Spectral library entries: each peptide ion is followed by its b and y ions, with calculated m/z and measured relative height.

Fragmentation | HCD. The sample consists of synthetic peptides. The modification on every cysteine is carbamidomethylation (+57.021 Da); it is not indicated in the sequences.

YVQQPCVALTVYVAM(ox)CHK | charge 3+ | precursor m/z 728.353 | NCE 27
  147.1128 <60> y1+
  263.1390 <200> b2+
  284.1717 <20> y2+
  391.1976 <200> b3+
  462.7069 <90> y7++
  512.2411 <20> y8++
  519.2562 <110> b4+
  562.7650 <20> y9++
  591.2378 <20> y4+
  619.3070 <30> y10++
  654.8256 <40> y11++
  662.2749 <150> y5+
  704.3598 <30> y12++
  761.3433 <120> y6+
  784.3751 <30> y13++
  832.9015 <999> y14++
  896.9308 <380> y15++
  924.4066 <280> y7+
  946.4451 <30> b8+
  960.9601 <120> y16++
  1023.4750 <70> y8+
  1059.5292 <20> b9+
  1124.5227 <150> y9+
  1237.6068 <60> y10+
  1308.6439 <60> y11+

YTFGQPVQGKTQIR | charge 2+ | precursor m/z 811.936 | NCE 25
  513.8063 <200> y9++
  517.3093 <100> y4+
  597.2667 <150> b5+
  606.3464 <150> y11++
  679.8806 <400> y12++
  702.4257 <150> y6+
  730.4044 <100> y13++
  830.4843 <150> y7+
  1026.6055 <999> y9+
  1211.6855 <50> y11+

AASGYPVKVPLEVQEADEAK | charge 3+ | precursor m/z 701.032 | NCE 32
  143.0815 <230> b2+
  147.1128 <180> y1+
  218.1499 <170> y2+
  230.1135 <40> b3+
  287.1350 <60> b4+
  450.1983 <180> b5+
  462.2195 <90> y4+
  533.2566 <250> y5+
  614.8064 <160> y11++
  662.2991 <390> y6+
  728.3881 <150> y13++
  790.3577 <300> y7+
  826.4487 <380> y15++
  873.4828 <240> b9+
  889.4261 <300> y8+
  907.9803 <60> y16++
  936.4911 <60> y17++
  980.0071 <180> y18++
  1018.4688 <220> y9+
  1131.5529 <70> y10+
  1212.6624 <70> b12+
  1228.6056 <999> y11+
  1327.6740 <150> y12+
  1455.7689 <50> y13+

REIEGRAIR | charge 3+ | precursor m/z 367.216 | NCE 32
  175.1190 <350> y1+
  286.1510 <350> b2+
  286.6850 <999> y5++
  288.2030 <120> y2+
  351.2063 <90> y6++
  359.2401 <340> y3+
  371.2037 <110> b6++
  399.2350 <290> b3+
  406.7223 <90> b7++
  407.7483 <170> y7++
  463.2643 <120> b8++
  472.2696 <500> y8++
  528.2776 <230> b4+
  585.2991 <90> b5+

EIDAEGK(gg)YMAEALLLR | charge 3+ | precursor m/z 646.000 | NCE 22
  175.1190 <100> y1+
  243.1339 <160> b2+
  288.2030 <250> y2+
  358.1609 <70> b3+
  393.2476 <80> y7++
  401.2871 <430> y3+
  429.1980 <60> b4+
  458.7679 <80> y8++
  514.3712 <539> y4+
  558.2406 <130> b5+
  585.4083 <619> y5+
  611.7740 <90> b10++
  615.2620 <60> b6+
  676.2953 <70> b11++
  689.8792 <420> y11++
  711.8139 <130> b12++
  714.4509 <689> y6+
  754.4005 <220> y12++
  768.3560 <70> b13++
  785.4880 <729> y7+
  789.9191 <180> y13++
  847.4326 <999> y14++
  916.5284 <180> y8+
  1079.5918 <90> y9+

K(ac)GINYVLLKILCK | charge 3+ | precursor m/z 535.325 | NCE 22
  147.1128 <40> y1+
  228.1343 <140> b2+
  307.1435 <40> y2+
  331.2069 <90> y5++
  341.2183 <140> b3+
  359.2001 <30> b6++
  387.7489 <120> y6++
  415.7422 <70> b7++
  420.2275 <40> y3+
  444.2910 <170> y7++
  455.2613 <40> b4+
  493.8252 <30> y8++
  533.3116 <230> y4+
  575.3569 <120> y9++
  592.8737 <120> b10++
  618.3246 <260> b5+
  632.3783 <569> y10++
  649.4158 <30> b11++
  661.4066 <250> y5+
  688.9203 <549> y11++
  717.4311 <999> y12++
  774.4906 <200> y6+
  830.4771 <130> b7+
  887.5746 <230> y7+
  943.5612 <80> b8+

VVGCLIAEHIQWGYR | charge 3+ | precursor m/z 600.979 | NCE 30
  175.1190 <40> y1+
  199.1441 <260> b2+
  256.1656 <20> b3+
  395.2037 <90> y3+
  480.2459 <70> y7++
  544.7672 <20> y8++
  580.2858 <170> y9++
  581.2831 <100> y4+
  636.8278 <300> y10++
  693.3699 <170> y11++
  709.3416 <140> y5+
  773.3852 <100> y12++
  801.8959 <999> y13++
  822.4257 <140> y6+
  851.4301 <160> y14++
  959.4846 <180> y7+
  1088.5272 <150> y8+
  1159.5643 <250> y9+
  1385.7324 <10> y11+

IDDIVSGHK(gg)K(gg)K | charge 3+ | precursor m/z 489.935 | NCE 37
  147.1128 <140> y1+
  229.1183 <739> b2+
  344.1452 <999> b3+
  384.7274 <300> y4++
  389.2507 <350> y2+
  413.2381 <240> y5++
  456.7541 <739> y6++
  506.2883 <559> y7++
  562.8304 <140> y8++
  620.3439 <120> y9++
  631.3886 <420> y3+
  677.8573 <180> y10++
  768.4475 <210> y4+
  825.4689 <300> y5+
  912.5010 <809> y6+
  1011.5694 <340> y7+
  1124.6534 <20> y8+

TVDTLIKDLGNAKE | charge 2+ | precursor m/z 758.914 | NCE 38
  148.0604 <160> y1+
  201.1234 <999> b2+
  276.1554 <609> y2+
  316.1503 <609> b3+
  347.1925 <150> y3+
  417.1980 <539> b4+
  461.2354 <60> y4+
  518.2569 <180> y5+
  530.2820 <180> b5+
  601.3430 <40> y11++
  631.3409 <290> y6+
  643.3661 <40> b6+
  658.8564 <40> y12++
  746.3679 <250> y7+
  874.4629 <460> y8+
  886.4880 <140> b8+
  987.5469 <300> y9+
  1100.6310 <100> y10+
  1201.6787 <50> y11+
  1316.7056 <120> y12+

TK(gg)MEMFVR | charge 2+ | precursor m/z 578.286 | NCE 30
  175.1190 <100> y1+
  274.1874 <40> y2+
  344.1928 <110> b2+
  421.2558 <60> y3+
  475.2333 <50> b3+
  527.7623 <110> y7++
  552.2963 <140> y4+
  604.2759 <10> b4+
  681.3389 <270> y5+
  812.3793 <999> y6+
  1054.5172 <30> y7+